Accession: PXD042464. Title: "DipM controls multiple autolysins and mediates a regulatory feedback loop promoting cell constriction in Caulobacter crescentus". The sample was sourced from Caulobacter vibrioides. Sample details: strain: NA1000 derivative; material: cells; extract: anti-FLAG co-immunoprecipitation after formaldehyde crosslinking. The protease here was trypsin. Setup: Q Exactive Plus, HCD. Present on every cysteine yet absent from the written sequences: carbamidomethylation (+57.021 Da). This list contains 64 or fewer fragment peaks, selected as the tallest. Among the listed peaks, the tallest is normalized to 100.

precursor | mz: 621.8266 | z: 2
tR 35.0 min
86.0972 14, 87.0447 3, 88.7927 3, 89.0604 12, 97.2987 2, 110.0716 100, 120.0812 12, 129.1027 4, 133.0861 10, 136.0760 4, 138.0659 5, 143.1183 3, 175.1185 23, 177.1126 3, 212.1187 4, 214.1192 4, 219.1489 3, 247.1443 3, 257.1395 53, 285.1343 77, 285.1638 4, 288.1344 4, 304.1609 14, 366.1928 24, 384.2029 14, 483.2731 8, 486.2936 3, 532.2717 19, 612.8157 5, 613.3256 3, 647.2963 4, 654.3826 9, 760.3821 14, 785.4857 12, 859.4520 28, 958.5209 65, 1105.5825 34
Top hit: HFVVLDVEER
Match confidence: 0.99
Modified residues: none
Formula: C56H87N15O17
Monoisotopic mass: 1241.6404 Da
Precursor error: -1.4 ppm
Intensity explained: 84%
Bond coverage: 8 of 9
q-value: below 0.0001
Species: Caulobacter vibrioides
Precursor neutral mass: 1241.639 Da
Residues the ladder does not order: V7-E8
Identified fragments: L/I immonium (86.10) | H immonium (110.07) | F immonium (120.08) | y1 (175.12) | int FV-CO (219.15) | int FV (247.14) | a2 (257.14) | b2 (285.13) | y2 (304.16) | b3-H2O (366.19) | b3 (384.20) | b4 (483.27) | y4 (532.27) | precursor-H2O(2+) (612.82) | y5 (647.30) | y6 (760.38) | y7 (859.45) | y8 (958.52) | y9 (1105.58)